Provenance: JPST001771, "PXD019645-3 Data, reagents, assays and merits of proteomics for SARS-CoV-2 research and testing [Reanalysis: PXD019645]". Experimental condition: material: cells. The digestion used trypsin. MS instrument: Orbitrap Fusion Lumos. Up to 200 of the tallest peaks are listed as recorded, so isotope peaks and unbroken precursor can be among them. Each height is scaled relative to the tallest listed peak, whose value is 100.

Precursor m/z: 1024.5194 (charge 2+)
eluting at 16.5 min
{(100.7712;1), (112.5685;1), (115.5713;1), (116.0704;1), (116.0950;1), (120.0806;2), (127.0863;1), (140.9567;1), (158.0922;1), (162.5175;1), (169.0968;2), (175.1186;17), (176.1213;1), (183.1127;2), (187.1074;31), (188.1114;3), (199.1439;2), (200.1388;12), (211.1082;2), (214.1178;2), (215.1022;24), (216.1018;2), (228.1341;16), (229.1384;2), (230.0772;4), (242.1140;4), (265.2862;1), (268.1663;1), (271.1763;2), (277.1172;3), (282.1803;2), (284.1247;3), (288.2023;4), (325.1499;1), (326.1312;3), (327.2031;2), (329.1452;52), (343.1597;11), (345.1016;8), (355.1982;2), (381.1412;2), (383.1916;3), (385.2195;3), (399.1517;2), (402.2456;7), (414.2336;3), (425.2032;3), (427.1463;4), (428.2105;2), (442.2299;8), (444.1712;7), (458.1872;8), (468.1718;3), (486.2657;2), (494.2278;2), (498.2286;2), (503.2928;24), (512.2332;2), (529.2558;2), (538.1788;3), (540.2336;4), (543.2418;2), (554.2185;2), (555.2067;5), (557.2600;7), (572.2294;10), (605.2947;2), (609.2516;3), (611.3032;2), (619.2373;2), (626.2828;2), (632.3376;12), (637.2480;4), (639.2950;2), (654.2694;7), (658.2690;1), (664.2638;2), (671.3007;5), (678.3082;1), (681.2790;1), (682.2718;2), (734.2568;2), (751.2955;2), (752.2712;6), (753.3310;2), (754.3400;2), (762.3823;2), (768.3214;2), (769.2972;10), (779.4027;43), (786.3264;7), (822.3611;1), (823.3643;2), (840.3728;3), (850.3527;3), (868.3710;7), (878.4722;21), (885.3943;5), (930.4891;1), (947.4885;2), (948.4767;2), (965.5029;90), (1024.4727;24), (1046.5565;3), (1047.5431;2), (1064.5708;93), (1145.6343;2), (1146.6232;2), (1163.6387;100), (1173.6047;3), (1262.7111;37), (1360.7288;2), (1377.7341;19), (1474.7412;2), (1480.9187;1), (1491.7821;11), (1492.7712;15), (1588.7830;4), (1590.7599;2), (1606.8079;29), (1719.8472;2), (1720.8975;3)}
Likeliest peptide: DVNLDNDVVVSVFETNIR
Reliability: 0.99
Theoretical neutral mass: 2047.0222 Da | Precursor error: +1.0 ppm | Bonds covered: 16 of 17 | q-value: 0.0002 | Observed mass: 2047.024 Da | Residues whose order the peaks leave open: D1-V2
Peak identities:
y(10) 1163.6387
y(9) 1064.5708
y(8) 965.5029
b(3) 329.1452
y(6) 779.4027
y(11) 1262.7111
a(2) 187.1074
y(14) 1606.8079
b(2) 215.1022
y(4) 503.2928
y(7) 878.4722
y(12) 1377.7341
y(1) 175.1186
internal NL 228.1341
internal NL-CO 200.1388
y(5) 632.3376
internal NLD 343.1597
y(13) 1491.7821
b(7)-NH3 769.2972
b(4) 442.2299
internal LDND 458.1872
internal DND 345.1016
b(6)-NH3 654.2694
b(7) 786.3264
internal DNDV 444.1712
b(5) 557.2600
b(8)-NH3 868.3710
y(3) 402.2456
b(8) 885.3943
b(6) 671.3007
y(2) 288.2023
internal DN 230.0772
y(14)-H2O 1588.7830
b(5)-NH3 540.2336
internal FE 277.1172
y(3)-NH3 385.2195
y(9)-H2O 1046.5565
a(4) 414.2336
a(2) isotope 188.1114
b(4)-NH3 425.2032
y(8)-NH3 948.4767
b(7)-H2O 768.3214
y(2)-NH3 271.1763
internal NDVV 428.2105
y(9)-NH3 1047.5431
y(4)-NH3 486.2657
y(13)-NH3 1474.7412
internal NL isotope 229.1384
y(10)-H2O 1145.6343
y(8)-H2O 947.4885
internal VN 214.1178
y(10)-NH3 1146.6232
y(6)-NH3 762.3823
internal VNL 327.2031
immonium F 120.0806
internal VV 199.1439
y(1)-NH3 158.0922
y(1) isotope 176.1213